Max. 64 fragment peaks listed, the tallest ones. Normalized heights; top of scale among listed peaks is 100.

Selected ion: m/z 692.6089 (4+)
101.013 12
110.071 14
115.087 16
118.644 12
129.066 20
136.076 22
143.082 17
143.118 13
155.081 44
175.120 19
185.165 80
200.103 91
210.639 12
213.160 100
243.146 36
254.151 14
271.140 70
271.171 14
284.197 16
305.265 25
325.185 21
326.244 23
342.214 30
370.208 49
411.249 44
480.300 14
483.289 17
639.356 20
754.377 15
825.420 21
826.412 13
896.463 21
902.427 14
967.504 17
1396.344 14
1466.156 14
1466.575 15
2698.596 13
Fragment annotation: 175.120: y(1); 411.249: y(3); 639.356: y(5); 754.377: y(6); 825.420: y(7); 896.463: y(8); 967.504: y(9); 129.066: b(2); 200.103: b(3); 271.140: b(4); 370.208: b(5); 483.289: b(6); 243.146: a(4); 342.214: a(5); 115.087: internal AA-28; 143.082: internal AA; 155.081: internal PG; 185.165: internal VI-28; 213.160: internal VI; 284.197: internal AVI; 326.244: internal IVL; 110.071: imm H
Sequence: AGAAVIVLAPGGDAGHAAETAAAADLDHVR
Probability correct: 0.90
Formula: C118H191N37O40 | Monoisotopic mass: 2766.4049 Da | Precursor mass error: +0.6 ppm | Explained intensity: 76% | Bond coverage: 12 of 29 | Protein: Biotin carboxylase (accC3, Q0K6K7) | Organism: Cupriavidus necator | Precursor neutral mass: 2766.406 Da | Stretches of unproven order: A1-G2, V7-A21, L26-D27, H28-V29

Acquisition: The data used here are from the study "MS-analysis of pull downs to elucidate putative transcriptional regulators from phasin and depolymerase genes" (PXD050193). Species of origin: Cupriavidus necator H16. Experimental condition: strain: Re2058/pCB113 (derived from H16); material: promoter pull-down eluate from crude protein extract; medium: mineral salts medium with canola oil and urea; treatment: promoter DNA pull-down. Protease: trypsin. Measured on Q Exactive HF. Charge deconvolution was applied to those fragments whose charge was readable.